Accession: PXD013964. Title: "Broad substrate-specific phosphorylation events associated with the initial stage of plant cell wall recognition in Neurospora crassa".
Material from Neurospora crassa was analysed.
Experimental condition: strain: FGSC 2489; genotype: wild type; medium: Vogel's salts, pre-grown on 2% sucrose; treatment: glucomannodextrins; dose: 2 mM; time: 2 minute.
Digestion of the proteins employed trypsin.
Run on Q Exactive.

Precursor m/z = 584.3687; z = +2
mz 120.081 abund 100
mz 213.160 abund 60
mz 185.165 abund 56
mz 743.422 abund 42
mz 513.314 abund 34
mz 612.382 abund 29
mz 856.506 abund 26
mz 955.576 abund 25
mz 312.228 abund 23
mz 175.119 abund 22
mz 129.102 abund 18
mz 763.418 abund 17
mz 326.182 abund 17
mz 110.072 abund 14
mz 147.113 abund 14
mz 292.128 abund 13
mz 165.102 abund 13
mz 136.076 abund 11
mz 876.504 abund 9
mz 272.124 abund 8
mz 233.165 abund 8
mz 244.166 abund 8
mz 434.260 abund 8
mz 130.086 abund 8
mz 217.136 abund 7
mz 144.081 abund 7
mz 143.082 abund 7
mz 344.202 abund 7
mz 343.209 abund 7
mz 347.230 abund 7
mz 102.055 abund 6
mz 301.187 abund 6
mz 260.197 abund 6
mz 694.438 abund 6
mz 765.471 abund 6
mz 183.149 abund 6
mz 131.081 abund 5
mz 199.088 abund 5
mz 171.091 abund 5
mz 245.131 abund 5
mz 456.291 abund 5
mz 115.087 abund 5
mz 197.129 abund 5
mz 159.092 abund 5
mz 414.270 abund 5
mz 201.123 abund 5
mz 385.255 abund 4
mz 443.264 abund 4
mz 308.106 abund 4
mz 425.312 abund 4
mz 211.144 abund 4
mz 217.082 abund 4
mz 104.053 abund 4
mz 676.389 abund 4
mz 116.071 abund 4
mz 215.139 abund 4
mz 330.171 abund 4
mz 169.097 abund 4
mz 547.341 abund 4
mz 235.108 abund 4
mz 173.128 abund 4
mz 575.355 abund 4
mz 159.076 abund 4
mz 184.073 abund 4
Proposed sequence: LVVIMVGLPAR (0.99)
Calculated mass: 1166.7209 Da; Precursor error: +1.6 ppm; Bond coverage: 8 of 10; Measured neutral mass: 1166.723 Da
Interpreted peaks: 104.053 [M immonium], 169.097 [PA internal], 175.119 [y1], 183.149 [LP-CO internal], 185.165 [a2], 211.144 [LP internal], 213.160 [b2], 217.136 [IM-CO internal], 245.131 [IM internal], 312.228 [b3], 326.182 [y3-NH3], 343.209 [y3], 344.202 [VIM internal], 425.312 [b4], 456.291 [y4], 513.314 [y5], 612.382 [y6], 694.438 [b7-H2O], 743.422 [y7], 856.506 [y8], 955.576 [y9]